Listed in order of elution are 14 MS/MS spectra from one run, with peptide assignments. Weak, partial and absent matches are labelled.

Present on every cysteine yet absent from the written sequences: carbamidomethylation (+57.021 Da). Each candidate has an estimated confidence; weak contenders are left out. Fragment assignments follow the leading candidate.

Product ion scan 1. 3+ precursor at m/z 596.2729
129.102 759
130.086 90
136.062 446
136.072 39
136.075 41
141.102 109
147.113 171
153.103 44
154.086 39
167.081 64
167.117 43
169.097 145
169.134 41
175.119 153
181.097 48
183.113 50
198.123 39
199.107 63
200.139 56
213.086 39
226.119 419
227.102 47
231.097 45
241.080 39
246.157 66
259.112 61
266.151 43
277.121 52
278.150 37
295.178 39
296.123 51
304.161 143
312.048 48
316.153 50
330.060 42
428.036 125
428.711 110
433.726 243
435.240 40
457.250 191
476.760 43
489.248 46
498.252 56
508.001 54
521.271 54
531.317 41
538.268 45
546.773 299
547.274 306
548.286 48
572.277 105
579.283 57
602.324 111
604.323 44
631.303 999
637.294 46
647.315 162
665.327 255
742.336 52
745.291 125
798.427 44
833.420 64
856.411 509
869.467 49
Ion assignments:
mz,ion
175.119,y1
213.086,b2-NH3
259.112,y4-NH3(2+)
266.151,internal PPA
304.161,y2
316.153,y5(2+)
428.711,y7(2+)
547.274,y10-H3PO4(2+)
579.283,b6-NH3
631.303,y5
665.327,b7-H3PO4
742.336,y6-NH3
745.291,b7-H2O
833.420,b9-H3PO4
856.411,y7
Ranked matches:
  TQTPPAS(+79.97)PAPQPTEER | low, 45%
  TQT(+79.97)PPASPAPQPTEER | very low, 35%
  T(+79.97)QTPPASPAPQPTEER | very low, 5%
Protein match: Src substrate cortactin (CTTN, A0A1D5RDP4)
Taxon: Macaca mulatta

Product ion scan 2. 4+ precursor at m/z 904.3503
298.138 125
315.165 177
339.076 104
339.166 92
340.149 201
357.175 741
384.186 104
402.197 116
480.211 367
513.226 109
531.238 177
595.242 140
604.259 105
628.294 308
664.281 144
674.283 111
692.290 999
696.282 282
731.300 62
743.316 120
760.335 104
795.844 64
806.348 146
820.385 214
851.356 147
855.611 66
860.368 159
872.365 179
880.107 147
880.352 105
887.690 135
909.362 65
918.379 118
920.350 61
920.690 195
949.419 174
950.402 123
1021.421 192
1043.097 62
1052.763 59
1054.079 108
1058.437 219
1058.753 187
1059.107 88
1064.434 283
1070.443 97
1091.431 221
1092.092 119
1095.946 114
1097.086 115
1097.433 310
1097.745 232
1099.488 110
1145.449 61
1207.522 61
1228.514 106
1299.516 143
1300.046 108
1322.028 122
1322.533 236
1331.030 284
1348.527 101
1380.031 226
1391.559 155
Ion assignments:
mz,ion
315.165,y3-H2O
339.166,b3-H2O
340.149,b3-NH3
357.175,b3
402.197,internal SEGK
480.211,y4
531.238,y5-CH4SO
595.242,y5
604.259,y10(2+)
628.294,y6-CH4SO
674.283,y6-H2O
692.290,y6
696.282,y12-H3PO4(2+)
760.335,y13-H3PO4(2+)
795.844,y14-H3PO4(2+)
820.385,y7
860.368,y15-H3PO4(2+)
909.362,y15(2+)
949.419,y8
950.402,b18-H3PO4(2+)
1099.488,b10
1207.522,y10
1228.514,b11
1322.533,y11
1380.031,y24-H3PO4(2+)
1391.559,y12-H3PO4
Ranked matches:
  NLESEGKPEDEGS(+79.97)TEDEAKS(+79.97)DEEEKPDM(+15.99)EGK | moderate, 65%
  NLESEGKPEDEGST(+79.97)EDEAKS(+79.97)DEEEKPDM(+15.99)EGK | very low, 35%
Protein match: Transcription elongation factor A like 5 (TCEAL5, F6XD25)
Taxon: Macaca mulatta

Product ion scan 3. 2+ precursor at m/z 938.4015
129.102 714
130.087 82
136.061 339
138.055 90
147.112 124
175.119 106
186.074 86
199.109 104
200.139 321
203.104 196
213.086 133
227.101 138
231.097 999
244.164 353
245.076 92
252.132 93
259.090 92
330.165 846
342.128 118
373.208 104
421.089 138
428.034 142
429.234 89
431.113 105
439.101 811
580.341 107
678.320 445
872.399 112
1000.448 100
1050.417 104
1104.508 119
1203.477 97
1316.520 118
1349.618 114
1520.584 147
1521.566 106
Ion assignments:
mz,ion
129.102,y1-H2O
130.087,y1-NH3
147.112,y1
199.109,internal TP
203.104,a2
213.086,b2-H2O
231.097,b2
244.164,y2
330.165,b3
429.234,b4
580.341,y6-H3PO4
678.320,y6
1104.508,y10-H3PO4
1316.520,y11
Ranked matches:
  TEVVMNS(+79.97)QQTPVGT(+79.97)PK | low, 55%
  TEVVMNSQQT(+79.97)PVGT(+79.97)PK | low, 40%

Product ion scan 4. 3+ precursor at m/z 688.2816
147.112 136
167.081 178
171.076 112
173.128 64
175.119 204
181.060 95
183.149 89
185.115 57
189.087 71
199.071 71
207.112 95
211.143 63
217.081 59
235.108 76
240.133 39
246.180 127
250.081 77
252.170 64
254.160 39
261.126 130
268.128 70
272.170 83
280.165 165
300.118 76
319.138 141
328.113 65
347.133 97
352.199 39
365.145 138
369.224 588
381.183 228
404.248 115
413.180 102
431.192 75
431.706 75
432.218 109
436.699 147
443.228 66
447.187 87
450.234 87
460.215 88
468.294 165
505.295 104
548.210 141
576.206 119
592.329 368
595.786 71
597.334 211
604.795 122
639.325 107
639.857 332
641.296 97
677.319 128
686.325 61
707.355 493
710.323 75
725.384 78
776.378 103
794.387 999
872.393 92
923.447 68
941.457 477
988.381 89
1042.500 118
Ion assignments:
mz,ion
147.112,y1
189.087,a2
199.071,b2-H2O
217.081,b2
246.180,y2
404.248,y4
505.295,y5
576.206,b5-H2O
592.329,y6
604.795,y12-H3PO4(2+)
686.325,y13-H3PO4(2+)
707.355,y7
776.378,y8-H2O
794.387,y8
923.447,y9-H2O
941.457,y9
1042.500,y10
Ranked matches:
  ESS(+79.97)PLYS(+79.97)PTFSDSTSAVK | high, 95%
Theoretical neutral mass: 2061.8221 Da
Share of listed intensity explained: 40%
Cleavages seen: 10 of 17
Stretches of unproven order: E1-S2, S3-P8, S15-A16

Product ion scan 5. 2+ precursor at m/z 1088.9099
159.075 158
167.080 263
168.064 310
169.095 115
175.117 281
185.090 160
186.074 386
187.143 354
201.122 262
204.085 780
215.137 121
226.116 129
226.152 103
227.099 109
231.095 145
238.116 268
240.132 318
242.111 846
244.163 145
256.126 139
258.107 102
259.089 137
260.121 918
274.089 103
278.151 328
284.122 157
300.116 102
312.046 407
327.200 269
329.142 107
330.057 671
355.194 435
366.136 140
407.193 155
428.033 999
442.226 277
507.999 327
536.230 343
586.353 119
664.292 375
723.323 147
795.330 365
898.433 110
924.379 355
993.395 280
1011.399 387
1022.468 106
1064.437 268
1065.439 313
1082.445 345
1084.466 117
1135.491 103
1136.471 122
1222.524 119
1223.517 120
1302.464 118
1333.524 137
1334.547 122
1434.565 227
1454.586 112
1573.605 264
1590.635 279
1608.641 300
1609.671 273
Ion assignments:
mz,ion
159.075,b2
242.111,b3-H2O
260.121,b3
278.151,y2
355.194,b4-H2O
407.193,y3
442.226,b5-H3PO4
536.230,y4
664.292,y5
795.330,y6
924.379,y7
993.395,y8-H2O
1011.399,y8
1064.437,y9-H2O
1065.439,y9-H2O+i
1082.445,y9
1302.464,y11-H2O
Ranked matches:
  SATLS(+79.97)STES(+79.97)AASEMQEEMK | low, 50%
  SATLSS(+79.97)TES(+79.97)AASEMQEEMK | very low, 20%
  SATLSST(+79.97)ES(+79.97)AASEMQEEMK | very low, 15%
  SATLS(+79.97)ST(+79.97)ESAASEMQEEMK | very low, 5%

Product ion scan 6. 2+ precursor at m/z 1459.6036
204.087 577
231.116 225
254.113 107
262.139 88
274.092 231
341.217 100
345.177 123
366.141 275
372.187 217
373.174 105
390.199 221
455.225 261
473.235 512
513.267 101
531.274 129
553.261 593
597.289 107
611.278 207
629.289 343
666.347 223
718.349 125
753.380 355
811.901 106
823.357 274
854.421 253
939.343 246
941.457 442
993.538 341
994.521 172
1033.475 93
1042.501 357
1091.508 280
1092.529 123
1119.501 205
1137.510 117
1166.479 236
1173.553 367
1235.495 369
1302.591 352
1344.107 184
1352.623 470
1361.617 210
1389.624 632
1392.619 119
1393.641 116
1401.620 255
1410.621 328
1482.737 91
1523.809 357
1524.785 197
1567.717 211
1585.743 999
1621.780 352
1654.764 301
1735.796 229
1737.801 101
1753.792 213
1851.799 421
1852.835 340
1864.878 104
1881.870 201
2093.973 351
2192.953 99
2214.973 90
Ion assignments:
mz,ion
262.139,y2
345.177,b3
372.187,y3-H2O
373.174,y3-NH3
390.199,y3
455.225,b4-H2O
473.235,b4
553.261,y4
629.289,b6-H3PO4
666.347,y5
753.380,y6
854.421,y7
939.343,b8
941.457,y8
1042.501,y9
1166.479,b10
1173.553,y10
1235.495,b11-H3PO4
1302.591,y11
1389.624,y12
1410.621,p-H3PO4(2+)
1567.717,y14-H2O
1585.743,y14
1654.764,y15-H3PO4
1851.799,y16
1881.870,y17-H3PO4
2093.973,y19-H3PO4
Ranked matches:
  SEKQSS(+79.97)PDQVS(+79.97)PVSEMTSTSLYQDK | moderate, 70%
  SEKQS(+79.97)SPDQVS(+79.97)PVSEMTSTSLYQDK | very low, 25%

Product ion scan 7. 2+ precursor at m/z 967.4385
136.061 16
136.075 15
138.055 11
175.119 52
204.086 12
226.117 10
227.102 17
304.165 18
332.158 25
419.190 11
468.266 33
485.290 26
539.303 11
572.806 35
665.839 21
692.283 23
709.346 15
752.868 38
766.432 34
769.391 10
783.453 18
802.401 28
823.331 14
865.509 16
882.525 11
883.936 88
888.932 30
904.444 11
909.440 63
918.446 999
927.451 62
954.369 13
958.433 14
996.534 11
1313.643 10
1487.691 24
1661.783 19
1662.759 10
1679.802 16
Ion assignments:
mz,ion
136.075,imm. Y
175.119,y1
226.117,internal APG
332.158,b3-H3PO4
419.190,b4-H3PO4
468.266,y4-NH3
485.290,y4
539.303,y5-NH3
572.806,y11(2+)
665.839,y13(2+)
692.283,b7-H3PO4
709.346,y14(2+)
752.868,y15(2+)
766.432,y8-NH3
783.453,y8
802.401,y16(2+)
823.331,b8-H3PO4
865.509,y9-NH3
882.525,y9
883.936,y17(2+)
918.446,p-H3PO4(2+)
954.369,b9-H3PO4
958.433,p-H2O(2+)
996.534,y10-NH3
1313.643,y13-NH3
1487.691,y15-NH3
1661.783,b17-H3PO4
Ranked matches:
  S(+79.97)YVSSGEMMVGGLAPGRR | very high, 99%
Theoretical neutral mass: 1932.8587 Da
Share of listed intensity explained: 85%
Cleavages seen: 10 of 17
Protein match: Glial fibrillary acidic protein (GFAP, A0A1D5QDR4)
Taxon: Macaca mulatta
Stretches of unproven order: G6-E7, G11-A14, P15-R17

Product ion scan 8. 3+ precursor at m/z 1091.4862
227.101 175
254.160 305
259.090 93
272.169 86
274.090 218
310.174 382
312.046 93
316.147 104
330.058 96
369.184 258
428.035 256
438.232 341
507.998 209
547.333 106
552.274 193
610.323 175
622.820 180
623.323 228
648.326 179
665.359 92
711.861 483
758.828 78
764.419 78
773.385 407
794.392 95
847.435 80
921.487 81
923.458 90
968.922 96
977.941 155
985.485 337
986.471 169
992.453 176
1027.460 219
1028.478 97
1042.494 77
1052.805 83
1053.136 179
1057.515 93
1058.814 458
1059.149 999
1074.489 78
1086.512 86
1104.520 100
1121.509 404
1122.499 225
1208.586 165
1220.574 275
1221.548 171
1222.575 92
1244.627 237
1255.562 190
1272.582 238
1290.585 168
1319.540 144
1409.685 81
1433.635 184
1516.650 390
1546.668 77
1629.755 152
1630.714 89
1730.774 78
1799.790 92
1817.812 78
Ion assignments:
mz,ion
254.160,b2
259.090,internal EE
310.174,y2
369.184,b3
438.232,y4
552.274,y5
610.323,b5
648.326,y6-NH3
665.359,y6
758.828,b13(2+)
773.385,b6
794.392,y7
923.458,y8
968.922,b17-H2O(2+)
977.941,b17(2+)
985.485,b8
992.453,y9-H3PO4
1027.460,b18(2+)
1058.814,p-H3PO4(3+)
1059.149,p-H3PO4(3+)+i
1121.509,y10-H3PO4
1220.574,y11-H3PO4
1255.562,b11-NH3
1272.582,b11
1516.650,b13
1629.755,b14
1730.774,b15
1799.790,b16-H2O
1817.812,b16
Ranked matches:
  RPDIQYPDATDEDITSHVES(+79.97)EELNGAYK | very high, 98%
Theoretical neutral mass: 3271.4194 Da
Share of listed intensity explained: 58%
Cleavages seen: 18 of 27
Protein match: Osteopontin isoform a (SPP1, F7F5M6)
Taxon: Macaca mulatta
Stretches of unproven order: R1-P2, I4-Q5, P7-D8, A9-D11, E12-D13, E19-S20, G25-A26, Y27-K28

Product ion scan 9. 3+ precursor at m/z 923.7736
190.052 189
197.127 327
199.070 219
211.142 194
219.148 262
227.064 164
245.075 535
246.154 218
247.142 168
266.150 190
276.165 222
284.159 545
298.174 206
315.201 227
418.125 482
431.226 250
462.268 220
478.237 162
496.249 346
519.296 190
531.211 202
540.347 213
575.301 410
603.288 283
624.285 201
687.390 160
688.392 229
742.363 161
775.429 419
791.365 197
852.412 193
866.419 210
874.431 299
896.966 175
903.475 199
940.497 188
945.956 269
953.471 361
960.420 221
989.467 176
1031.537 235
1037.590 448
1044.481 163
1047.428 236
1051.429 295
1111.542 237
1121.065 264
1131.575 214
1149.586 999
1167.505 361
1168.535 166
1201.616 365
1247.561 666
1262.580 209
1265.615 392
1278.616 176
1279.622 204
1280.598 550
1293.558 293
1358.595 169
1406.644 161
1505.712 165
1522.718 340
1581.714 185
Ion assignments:
mz,ion
298.174,internal PVT
478.237,y4-H2O
496.249,y4
575.301,y11-H3PO4(2+)
624.285,y11(2+)
852.412,y15(2+)
953.471,y9-H3PO4
1149.586,y11-H3PO4
1167.505,b11
1247.561,y11
1262.580,b12-H2O
1278.616,y12-H3PO4
1279.622,y12-H3PO4+i
1280.598,b12
1358.595,y12-H2O
1522.718,b14
Ranked matches:
  LKSEGDDYSATLLEPVTSSLS(+79.97)PDHK | moderate, 65%
  LKSEGDDYSATLLEPVTSS(+79.97)LSPDHK | very low, 15%
  LKSEGDDYSATLLEPVTS(+79.97)SLSPDHK | very low, 5%

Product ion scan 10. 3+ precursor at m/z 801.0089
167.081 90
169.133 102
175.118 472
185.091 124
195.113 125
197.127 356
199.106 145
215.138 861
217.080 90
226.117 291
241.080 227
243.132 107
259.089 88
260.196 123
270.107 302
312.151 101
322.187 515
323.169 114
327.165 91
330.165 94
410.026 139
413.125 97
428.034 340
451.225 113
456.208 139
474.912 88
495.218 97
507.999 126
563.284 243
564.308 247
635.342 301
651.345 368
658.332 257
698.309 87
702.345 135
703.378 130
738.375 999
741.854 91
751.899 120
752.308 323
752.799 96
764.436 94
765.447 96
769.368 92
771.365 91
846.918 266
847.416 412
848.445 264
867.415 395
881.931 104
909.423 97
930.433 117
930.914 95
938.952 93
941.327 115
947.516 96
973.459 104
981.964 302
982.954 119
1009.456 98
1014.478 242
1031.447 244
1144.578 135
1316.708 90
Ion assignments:
mz,ion
175.118,y1
215.138,a2
217.080,internal ES
226.117,y3(2+)
243.132,b2
312.151,b3-H2O
322.187,y2
330.165,b3
451.225,y3
564.308,y4
651.345,y5
738.375,y6
741.854,y12-H3PO4(2+)
846.918,y14-H3PO4(2+)
847.416,y14-H3PO4(2+)+i
867.415,y7
1014.478,y8
Ranked matches:
  ELSNS(+79.97)PLRENS(+79.97)FESSLEFR | high, 90%
  ELS(+79.97)NSPLRENS(+79.97)FESSLEFR | very low, 5%
Theoretical neutral mass: 2400.0036 Da
Share of listed intensity explained: 45%
Cleavages seen: 10 of 18
Stretches of unproven order: E1-L2, N4-S11

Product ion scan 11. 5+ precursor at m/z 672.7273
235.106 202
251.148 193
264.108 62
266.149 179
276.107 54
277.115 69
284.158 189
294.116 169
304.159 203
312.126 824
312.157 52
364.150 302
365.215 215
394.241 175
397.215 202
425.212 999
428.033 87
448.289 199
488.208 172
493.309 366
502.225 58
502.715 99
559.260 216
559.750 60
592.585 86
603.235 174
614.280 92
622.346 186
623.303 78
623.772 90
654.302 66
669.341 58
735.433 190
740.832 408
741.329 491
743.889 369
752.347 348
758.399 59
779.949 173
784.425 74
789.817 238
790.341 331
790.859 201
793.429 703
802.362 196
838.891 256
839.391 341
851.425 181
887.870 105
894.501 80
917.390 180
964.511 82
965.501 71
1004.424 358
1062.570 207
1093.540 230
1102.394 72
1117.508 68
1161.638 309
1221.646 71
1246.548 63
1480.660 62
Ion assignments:
mz,ion
235.106,internal SF
251.148,internal HL
266.149,internal PPA
277.115,internal FE
284.158,internal PVS
294.116,b3-H2O
304.159,y2
312.126,b3
312.157,b6(2+)
365.215,internal PPAV
394.241,internal KPPA
397.215,a4
425.212,b4
488.208,y4-H3PO4
502.715,y9-H3PO4(2+)
559.260,y10-H3PO4(2+)
603.235,y5-H3PO4
623.303,b6
623.772,y11-H3PO4(2+)
669.341,internal PTEVIE
740.832,y13-H3PO4(2+)
741.329,y13-H3PO4(2+)+i
743.889,b14(2+)
752.347,b7
784.425,b15-H2O(2+)
789.817,y13(2+)
793.429,b15(2+)
802.362,y7-H3PO4
838.891,y15-H3PO4(2+)
839.391,y15-H3PO4(2+)+i
851.425,b8
887.870,y15(2+)
917.390,y8-H3PO4
964.511,b9
1004.424,y9-H3PO4
1093.540,b10
1102.394,y9
1117.508,y10-H3PO4
1221.646,b11
1246.548,y11-H3PO4
1480.660,y13-H3PO4
Ranked matches:
  SSHLPTEVIEKPPAVPVSFEISDAKDDS(+79.97)ER | very high, 99%
Theoretical neutral mass: 3358.5970 Da
Share of listed intensity explained: 74%
Cleavages seen: 13 of 29
Stretches of unproven order: S1-H3, P5-T6, P12-A14, P16-V17, S18-I21, S22-S28, E29-R30

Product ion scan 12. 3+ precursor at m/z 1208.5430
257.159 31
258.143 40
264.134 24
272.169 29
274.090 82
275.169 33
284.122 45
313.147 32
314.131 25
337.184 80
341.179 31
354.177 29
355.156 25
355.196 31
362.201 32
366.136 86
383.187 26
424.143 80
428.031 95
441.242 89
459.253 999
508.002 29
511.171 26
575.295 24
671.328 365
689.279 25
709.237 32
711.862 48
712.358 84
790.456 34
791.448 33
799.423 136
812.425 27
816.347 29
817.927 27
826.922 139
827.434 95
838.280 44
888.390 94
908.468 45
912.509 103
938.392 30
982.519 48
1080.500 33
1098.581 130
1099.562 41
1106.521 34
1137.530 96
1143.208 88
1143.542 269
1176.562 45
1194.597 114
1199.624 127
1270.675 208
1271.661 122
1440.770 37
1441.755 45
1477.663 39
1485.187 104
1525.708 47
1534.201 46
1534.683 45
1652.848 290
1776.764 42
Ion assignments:
mz,ion
257.159,y2-H2O
258.143,y2-NH3
275.169,y2
284.122,internal PDA
313.147,internal PSQ
341.179,internal KPD
362.201,y3
383.187,internal PDAV
424.143,b5-H3PO4
441.242,y4-H2O
459.253,y4
511.171,b6-H3PO4
671.328,y6
799.423,y7
817.927,y15-H2O(2+)
826.922,y15(2+)
908.468,y16(2+)
912.509,y8
1098.581,y9
1199.624,y10
1270.675,y11
1440.770,y13
1534.201,b27-H3PO4(2+)
1652.848,y15
Ranked matches:
  (-17.03)-QADS(+79.97)GSS(+79.97)EEKQLYNKYPDAVATWLKPDPSQK | low, 45%
  (-17.03)-QADSGS(+79.97)S(+79.97)EEKQLYNKYPDAVATWLKPDPSQK | very low, 15%
  (-17.03)-QADS(+79.97)GSSEEKQLY(+79.97)NKYPDAVATWLKPDPSQK | very low, 10%
  (-17.03)-QADSGS(+79.97)SEEKQLY(+79.97)NKYPDAVATWLKPDPSQK | very low, 5%
  something else | very low, 25%

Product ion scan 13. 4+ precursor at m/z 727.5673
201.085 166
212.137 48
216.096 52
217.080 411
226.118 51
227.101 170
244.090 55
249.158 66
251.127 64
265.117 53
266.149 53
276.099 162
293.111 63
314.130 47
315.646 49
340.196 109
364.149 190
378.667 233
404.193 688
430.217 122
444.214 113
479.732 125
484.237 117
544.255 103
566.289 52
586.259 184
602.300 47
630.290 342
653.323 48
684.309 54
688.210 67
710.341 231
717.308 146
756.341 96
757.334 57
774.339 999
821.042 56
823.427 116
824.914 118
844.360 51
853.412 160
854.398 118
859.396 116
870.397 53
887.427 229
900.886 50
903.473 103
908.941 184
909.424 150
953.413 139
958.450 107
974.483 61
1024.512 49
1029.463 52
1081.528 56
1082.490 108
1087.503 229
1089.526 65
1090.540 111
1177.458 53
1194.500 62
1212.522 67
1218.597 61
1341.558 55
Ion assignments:
mz,ion
201.085,internal AE
212.137,b2-CH4SO
216.096,internal NE-CO
217.080,y2-H2O
226.118,internal GAP
227.101,internal PE
244.090,internal NE
251.127,b5(2+)
265.117,internal EY-CO
276.099,internal M(+15.99)GA
293.111,internal EY
314.130,internal PES
315.646,b6(2+)
340.196,b4-CH4SO
364.149,internal AEY
378.667,b8-H2O(2+)
404.193,b4
444.214,b9(2+)
479.732,b10(2+)
484.237,internal PESGL
544.255,b11(2+)
566.289,b6-CH4SO
630.290,b6
653.323,b7-CH4SO
710.341,b8-CH4SO
717.308,b7
756.341,b8-H2O
774.339,b8
823.427,b9-CH4SO
870.397,b9-NH3
887.427,b9
958.450,b10
1081.528,b20(2+)
1087.503,b11
Ranked matches:
  KM(+15.99)GAPESGLAEYLFDKHTLGDS(+79.97)DNES | low, 55%
  KM(+15.99)GAPESGLAEYLFDKHTLGDSDNES(+79.97) | very low, 25%
  KM(+15.99)GAPESGLAEYLFDKHT(+79.97)LGDSDNES | very low, 10%

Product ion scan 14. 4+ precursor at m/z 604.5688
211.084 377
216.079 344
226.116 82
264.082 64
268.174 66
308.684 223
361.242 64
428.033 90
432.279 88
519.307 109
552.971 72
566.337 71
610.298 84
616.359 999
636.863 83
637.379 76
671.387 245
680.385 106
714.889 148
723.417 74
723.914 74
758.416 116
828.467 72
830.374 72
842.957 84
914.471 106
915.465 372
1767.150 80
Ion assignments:
mz,ion
226.116,internal PQ
268.174,b2-NH3
308.684,y6(2+)
361.242,y3
432.279,y4
519.307,y5
616.359,y6
671.387,b12-H3PO4(2+)
714.889,b13-H3PO4(2+)
758.416,b14-H3PO4(2+)
Ranked matches:
  KRPPQRPEGLLS(+79.97)SSWPSATLK | moderate, 65%
  KRPPQRPEGLLSS(+79.97)SWPSATLK | very low, 15%
  KRPPQRPEGLLSSS(+79.97)WPSATLK | very low, 10%
Protein match: Proline-rich protein 18 (PRR18, H9FTA3)
Taxon: Macaca mulatta

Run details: Species listed for the study: Macaca mulatta and Rattus norvegicus. The study develops an antibody-free, single-shot LC-MS/MS method to profile phosphorylation across the whole heat-stable tau protein, first in young versus aged rat frontal cortex and then in rhesus macaque prefrontal cortex. Macaques of different ages, young (<18 years) and aged (>18 years), including an aged animal with known low tau phosphorylation, were analysed. Each sample was run as total lysate and after TiO2 phosphopeptide enrichment, using either DTT or TCEP reduction. Sample conditions: material: dorsolateral prefrontal cortex; time: 28.6 years of age; age group: aged; extract: heat-stable fraction, TiO2 phosphopeptide enrichment. Enzyme: trypsin. Tandem mass spectra were obtained on Q Exactive.